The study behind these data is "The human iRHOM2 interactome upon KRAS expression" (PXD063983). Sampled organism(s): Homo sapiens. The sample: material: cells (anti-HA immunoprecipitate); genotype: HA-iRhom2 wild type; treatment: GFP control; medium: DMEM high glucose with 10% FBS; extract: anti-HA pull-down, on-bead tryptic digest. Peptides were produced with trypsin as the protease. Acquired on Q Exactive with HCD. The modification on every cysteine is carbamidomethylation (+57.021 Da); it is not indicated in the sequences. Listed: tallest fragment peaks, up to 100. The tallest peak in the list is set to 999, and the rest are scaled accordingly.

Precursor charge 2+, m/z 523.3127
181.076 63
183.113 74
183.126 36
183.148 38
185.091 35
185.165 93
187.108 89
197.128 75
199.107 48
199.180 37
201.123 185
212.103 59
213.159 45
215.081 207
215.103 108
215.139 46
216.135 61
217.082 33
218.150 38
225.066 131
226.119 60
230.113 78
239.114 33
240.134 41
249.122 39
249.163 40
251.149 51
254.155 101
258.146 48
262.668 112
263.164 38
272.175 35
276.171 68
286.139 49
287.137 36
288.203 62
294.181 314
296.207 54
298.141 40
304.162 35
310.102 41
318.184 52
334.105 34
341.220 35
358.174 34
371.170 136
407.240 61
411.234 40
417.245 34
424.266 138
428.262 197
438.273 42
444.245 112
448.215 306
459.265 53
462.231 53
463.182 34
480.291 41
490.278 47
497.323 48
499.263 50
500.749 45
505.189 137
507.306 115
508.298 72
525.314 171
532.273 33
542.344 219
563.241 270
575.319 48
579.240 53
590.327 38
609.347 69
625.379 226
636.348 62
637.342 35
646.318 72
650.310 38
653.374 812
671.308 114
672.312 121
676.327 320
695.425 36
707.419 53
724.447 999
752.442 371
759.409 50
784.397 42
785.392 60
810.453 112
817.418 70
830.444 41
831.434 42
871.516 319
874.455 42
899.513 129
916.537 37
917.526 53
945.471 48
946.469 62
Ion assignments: a6 724.447 | b5 653.374 | b6 752.442 | a7 871.516 | y2 294.181 | a5 625.379 | b4 525.314 | b3 424.266 | b7 899.513 | b4-H2O 507.306 | b4-H2O++ 254.155 | y2-H2O 276.171 | b5-NH3 636.348 | b3-NH3 407.240 | b2 296.207 | b5-H2O++ 318.184 | a4 497.323 | b4++ 263.164 | b1 183.126 | int(QTQ) 358.174
First choice: [Delta:H(2)C(2)]-RLQTQVFK (prob. 0.60)